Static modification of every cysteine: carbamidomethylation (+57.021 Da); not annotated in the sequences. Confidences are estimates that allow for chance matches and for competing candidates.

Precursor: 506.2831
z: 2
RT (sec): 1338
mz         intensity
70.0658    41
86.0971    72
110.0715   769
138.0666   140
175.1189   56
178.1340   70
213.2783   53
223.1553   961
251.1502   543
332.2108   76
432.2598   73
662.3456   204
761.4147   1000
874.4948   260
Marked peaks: Imm-L/I 86.0971, Imm-H 110.0715, y1 175.1189, a2 223.1553, b2 251.1502, b3-H2O 332.2108, y4 432.2598, y6 662.3456, y7 761.4147, y8 874.4948
Proposed peptide: HIVTEAVSR - very high
Mods: none; Calculated mass: 1010.5509 Da; Matched intensity: 93%; Bond coverage: 5 of 8; Precursor neutral mass: 1010.552 Da

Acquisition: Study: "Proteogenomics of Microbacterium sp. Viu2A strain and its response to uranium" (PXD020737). Organism(s): Microbacterium sp. Sample details: strain: Viu2A. Peptides were produced with trypsin as the protease. Analysis was carried out on Q Exactive HF.